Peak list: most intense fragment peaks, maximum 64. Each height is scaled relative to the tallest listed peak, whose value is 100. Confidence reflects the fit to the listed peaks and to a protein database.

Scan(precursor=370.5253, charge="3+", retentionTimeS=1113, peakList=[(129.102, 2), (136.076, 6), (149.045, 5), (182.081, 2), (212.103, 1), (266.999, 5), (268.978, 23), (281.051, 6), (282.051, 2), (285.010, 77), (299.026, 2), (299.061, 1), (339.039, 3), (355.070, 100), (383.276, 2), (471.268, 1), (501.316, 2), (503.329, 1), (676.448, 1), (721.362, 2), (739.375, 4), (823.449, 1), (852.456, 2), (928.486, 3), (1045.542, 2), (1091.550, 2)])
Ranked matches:
* QEIERGKSY (strong)
Mods: none
Elemental formula: C47H76N14O17
Protein match: Aconitate hydratase, mitochondrial (ACO2, Q99798)
Residues: 80-88
Species: Homo sapiens
Marked peaks:
- y1, 182.081
- y6, 739.375
- y7, 852.456
- b8, 928.486
- y6-H2O, 721.362
- b7-H2O, 823.449
- Imm-Y, 136.076

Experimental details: Species of origin: Homo sapiens. HLA class I immunopeptidomics of primary colorectal tumours was combined with matched RNA-seq. The aim was to find tumour-associated and aberrantly expressed tumour-specific antigens, and to test whether microsatellite-stable tumours are antigen poor compared with microsatellite-unstable ones. Each tumour gave one immunoprecipitation, injected twice. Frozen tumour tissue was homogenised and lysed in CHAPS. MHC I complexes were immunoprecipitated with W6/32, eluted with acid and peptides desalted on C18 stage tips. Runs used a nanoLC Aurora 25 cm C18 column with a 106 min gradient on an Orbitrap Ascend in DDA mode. No protease step here; the peptides were measured undigested. Note that the instrument was Orbitrap Ascend.